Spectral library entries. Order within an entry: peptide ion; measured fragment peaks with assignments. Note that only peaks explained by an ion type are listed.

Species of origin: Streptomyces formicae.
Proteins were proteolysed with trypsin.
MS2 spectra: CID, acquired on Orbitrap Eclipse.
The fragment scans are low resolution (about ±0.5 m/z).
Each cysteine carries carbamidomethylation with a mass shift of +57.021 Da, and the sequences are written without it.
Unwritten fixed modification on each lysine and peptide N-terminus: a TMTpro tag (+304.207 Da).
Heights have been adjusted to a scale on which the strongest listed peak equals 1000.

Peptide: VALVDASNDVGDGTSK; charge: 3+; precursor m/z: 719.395
404.29; 111 (b1)
434.79; 115 (y6 2+)
451.36; 767 (y1)
475.32; 150 (b2)
538.36; 1000 (y2)
539.35; 132 (y2 isotope)
588.41; 157 (b3)
595.38; 809 (b9 2+)
639.51; 193 (y3)
644.87; 827 (b10 2+)
673.48; 194 (b11 2+)
687.51; 341 (b4)
696.45; 224 (y4)
750.47; 186 (b13-H2O 2+)
759.40; 124 (b13 2+)
800.86; 185 (b14-H2O 2+)
802.50; 116 (b5)
809.95; 702 (b14 2+)
844.43; 505 (b15-H2O 2+)
850.48; 394 (y6-H2O)
868.50; 591 (y6)
869.54; 174 (y6 isotope)
873.52; 244 (b6)
1189.68; 208 (b9)
1288.68; 253 (b10)
Assignment confidence: confident

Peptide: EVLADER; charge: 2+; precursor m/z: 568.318
175.10; 45 (y1)
286.19; 22 (y2-H2O)
287.18; 22 (y2-NH3)
304.13; 598 (y2)
434.30; 33 (b1)
533.27; 42 (b2)
559.36; 131 (precursor-H2O 2+)
646.44; 26 (b3)
702.36; 24 (y6)
717.46; 31 (b4)
832.51; 1000 (b5)
833.66; 16 (b5 isotope)
961.49; 63 (b6)
Assignment confidence: probable
Close rivals: EVIADER, unlikely